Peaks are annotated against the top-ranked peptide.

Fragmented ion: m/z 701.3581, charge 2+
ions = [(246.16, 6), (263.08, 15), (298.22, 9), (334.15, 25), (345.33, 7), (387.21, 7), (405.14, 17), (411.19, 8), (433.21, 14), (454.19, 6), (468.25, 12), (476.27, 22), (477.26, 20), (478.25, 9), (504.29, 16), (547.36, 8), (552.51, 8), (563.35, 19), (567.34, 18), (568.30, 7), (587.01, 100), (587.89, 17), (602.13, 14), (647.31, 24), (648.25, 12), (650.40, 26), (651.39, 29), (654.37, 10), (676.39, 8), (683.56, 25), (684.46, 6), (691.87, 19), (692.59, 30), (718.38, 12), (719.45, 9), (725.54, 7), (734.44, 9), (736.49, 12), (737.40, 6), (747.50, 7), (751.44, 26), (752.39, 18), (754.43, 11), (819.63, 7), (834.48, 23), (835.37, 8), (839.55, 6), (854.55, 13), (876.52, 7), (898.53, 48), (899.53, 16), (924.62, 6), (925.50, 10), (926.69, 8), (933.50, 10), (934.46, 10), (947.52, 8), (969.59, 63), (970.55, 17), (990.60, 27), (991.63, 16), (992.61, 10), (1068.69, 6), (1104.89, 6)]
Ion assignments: 563.35 -> y5; 650.40 -> y6; 751.44 -> y7; 898.53 -> y8; 969.59 -> y9; 1068.69 -> y10; 263.08 -> b2; 334.15 -> b3; 433.21 -> b4; 504.29 -> b5; 651.39 -> b6; 839.55 -> b8; 246.16 -> b2-NH3; 476.27 -> y4 or a5; 734.44 -> b7-H2O or y7-NH3; 692.59 -> p-H2O 2+; 899.53 -> y8 iso1; 970.55 -> y9 iso1
Shortlist:
1) FDAVAFTSSTTVR, very strong, 99%
Calculated mass: 1400.6936 Da
Matched intensity: 39%
Bond coverage: 7 of 12
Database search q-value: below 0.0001
Observed mass: 1400.702 Da

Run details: Species of origin: Cutibacterium granulosum DSM 20700. Proteins were cut into peptides with trypsin. Setup: Orbitrap Fusion Lumos, CID. Fragment tolerance: 0.5 m/z.